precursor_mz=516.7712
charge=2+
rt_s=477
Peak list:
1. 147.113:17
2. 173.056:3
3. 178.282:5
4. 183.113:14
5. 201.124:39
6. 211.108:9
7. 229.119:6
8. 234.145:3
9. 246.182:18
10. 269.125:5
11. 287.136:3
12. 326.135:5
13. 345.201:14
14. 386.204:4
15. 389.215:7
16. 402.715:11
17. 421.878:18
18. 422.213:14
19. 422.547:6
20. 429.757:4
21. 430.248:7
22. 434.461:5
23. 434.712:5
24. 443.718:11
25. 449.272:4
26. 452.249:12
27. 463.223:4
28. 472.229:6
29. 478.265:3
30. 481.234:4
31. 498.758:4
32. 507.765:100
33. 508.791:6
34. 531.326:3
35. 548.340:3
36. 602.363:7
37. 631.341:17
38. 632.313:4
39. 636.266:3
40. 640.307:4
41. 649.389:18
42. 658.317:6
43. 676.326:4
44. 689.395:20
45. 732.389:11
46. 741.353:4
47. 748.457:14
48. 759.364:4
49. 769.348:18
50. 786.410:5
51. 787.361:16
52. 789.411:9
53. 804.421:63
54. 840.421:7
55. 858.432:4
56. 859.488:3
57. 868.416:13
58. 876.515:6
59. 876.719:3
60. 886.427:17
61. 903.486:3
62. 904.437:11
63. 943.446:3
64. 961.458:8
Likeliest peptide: EVDSAREVK
Certainty: confident
Calculated monoisotopic mass: 1031.5247 Da | Matched intensity: 63% | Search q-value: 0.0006 | Source protein: Fanconi anemia group J protein (BRIP1, Q9BX63) | Taxon: Homo sapiens | Order taken from the database: none
Annotated peaks:
m/z 147.113: y1
m/z 201.124: a2
m/z 211.108: b2-H2O
m/z 229.119: b2
m/z 246.182: y2
m/z 326.135: b3-H2O
m/z 345.201: y6++
m/z 402.715: y7++
m/z 434.712: b8-H2O++
m/z 443.718: b8++
m/z 452.249: y8++
m/z 507.765: p-H2O++
m/z 531.326: y4
m/z 602.363: y5
m/z 640.307: b6-H2O
m/z 658.317: b6
m/z 689.395: y6
m/z 759.364: a7
m/z 769.348: b7-H2O
m/z 786.410: y7-H2O
m/z 787.361: b7
m/z 804.421: y7
m/z 858.432: a8
m/z 868.416: b8-H2O
m/z 886.427: b8
m/z 903.486: y8

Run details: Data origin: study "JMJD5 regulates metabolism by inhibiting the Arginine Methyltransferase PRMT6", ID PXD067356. The study covers Homo sapiens and Mus musculus. Recorded for this sample: genotype: JMJD5 wild type. Proteolysis: trypsin. Data were collected with HCD fragmentation on Orbitrap Fusion Lumos.